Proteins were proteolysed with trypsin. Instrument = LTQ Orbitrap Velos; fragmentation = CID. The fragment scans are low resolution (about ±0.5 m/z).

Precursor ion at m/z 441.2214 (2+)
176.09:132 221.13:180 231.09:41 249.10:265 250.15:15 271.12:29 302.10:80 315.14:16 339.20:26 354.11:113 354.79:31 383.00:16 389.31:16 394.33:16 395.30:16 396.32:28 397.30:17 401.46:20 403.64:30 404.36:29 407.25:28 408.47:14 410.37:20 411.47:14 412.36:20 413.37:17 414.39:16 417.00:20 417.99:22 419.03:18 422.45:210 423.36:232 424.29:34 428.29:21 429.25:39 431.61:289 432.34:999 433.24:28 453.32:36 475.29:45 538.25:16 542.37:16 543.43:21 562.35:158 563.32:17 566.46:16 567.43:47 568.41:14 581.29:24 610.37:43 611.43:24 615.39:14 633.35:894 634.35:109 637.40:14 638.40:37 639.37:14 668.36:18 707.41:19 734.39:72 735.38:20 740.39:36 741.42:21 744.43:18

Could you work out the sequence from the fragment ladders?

The precursor appears at m/z 441.2214 with charge 2+; its neutral mass is 880.428 Da.

With water plus a proton (19.018) as the starting point, the y ladder from the C-terminus reads:
y? 404.36: +385.34 = residues left unassigned
y? 475.29: +70.93 = A
y? 562.35: +87.06 = S
y? 633.35: +71.00 = A
y? 734.39: +101.04 = T
Last y -> MH+ (whole peptide): 147.05 = F

Reading the b ions from the N-terminus, with a proton (1.007) as the start:
b2 249.10: +248.09 = possibly F + T, or M(+15.99) + T
b4 407.25: +158.15 = possibly A + S, or G + T
b? 735.38: +328.13 = residues left unassigned
Last b ion to whole peptide (MH+, less water): 128.04 = K/Q

The complement of y 404.36 lies 257.30 from b 735.38: possibly A + W, or E + K/Q, or R + T

Partial sequence: FTASA<gap 257.30>(K/Q).

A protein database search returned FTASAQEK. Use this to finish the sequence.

257.30 = QE (calculated 257.101)
The whole peptide comes to 880.429 Da, against 880.428 measured.

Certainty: confident, 99%
Matched peaks:
- 404.36: y3
- 475.29: y4
- 562.35: y5
- 633.35: y6
- 734.39: y7
- 249.10: b2
- 407.25: b4
- 735.38: b7
- 231.09: b2-H2O
- 302.10: b3-H2O
- 221.13: a2
- 432.34: precursor-H2O 2+
- 563.32: y5 M+1
- 634.35: y6 M+1